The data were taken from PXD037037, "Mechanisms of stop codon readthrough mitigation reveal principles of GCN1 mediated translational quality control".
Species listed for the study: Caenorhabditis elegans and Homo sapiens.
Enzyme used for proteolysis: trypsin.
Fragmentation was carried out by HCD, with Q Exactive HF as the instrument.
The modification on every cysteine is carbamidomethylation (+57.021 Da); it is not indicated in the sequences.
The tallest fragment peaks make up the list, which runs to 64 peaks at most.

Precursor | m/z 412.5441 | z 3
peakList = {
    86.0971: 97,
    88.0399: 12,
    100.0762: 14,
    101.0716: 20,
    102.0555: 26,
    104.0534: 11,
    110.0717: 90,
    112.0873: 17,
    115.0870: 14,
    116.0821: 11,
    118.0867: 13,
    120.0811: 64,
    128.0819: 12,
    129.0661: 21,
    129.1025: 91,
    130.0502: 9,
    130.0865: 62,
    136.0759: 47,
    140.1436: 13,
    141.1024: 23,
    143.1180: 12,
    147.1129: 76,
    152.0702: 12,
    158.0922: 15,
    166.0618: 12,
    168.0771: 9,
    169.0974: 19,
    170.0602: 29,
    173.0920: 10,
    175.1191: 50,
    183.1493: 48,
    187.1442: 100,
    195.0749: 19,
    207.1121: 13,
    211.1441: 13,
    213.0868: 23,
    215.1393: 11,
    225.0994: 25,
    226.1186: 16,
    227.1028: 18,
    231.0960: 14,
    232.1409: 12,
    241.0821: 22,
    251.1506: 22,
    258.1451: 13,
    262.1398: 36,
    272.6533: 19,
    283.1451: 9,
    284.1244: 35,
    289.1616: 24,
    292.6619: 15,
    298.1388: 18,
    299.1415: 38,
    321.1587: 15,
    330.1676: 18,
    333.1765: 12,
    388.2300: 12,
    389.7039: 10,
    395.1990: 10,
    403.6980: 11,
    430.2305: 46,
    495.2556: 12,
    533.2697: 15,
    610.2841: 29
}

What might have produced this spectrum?
PLHSHSFPADK - 0.99

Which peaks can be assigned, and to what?
147.1129 -> y1, 262.1398 -> y2, 333.1765 -> y3, 430.2305 -> y4, 211.1441 -> b2, 330.1676 -> b6^2, 403.6980 -> b7^2, 129.1025 -> y1-H2O, 130.0865 -> y1-NH3, 321.1587 -> b6-H2O^2, 183.1493 -> a2, 284.1244 -> internal PAD, 86.0971 -> imm L/I, 88.0399 -> imm D, 110.0717 -> imm H, 120.0811 -> imm F

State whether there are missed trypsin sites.
It has none.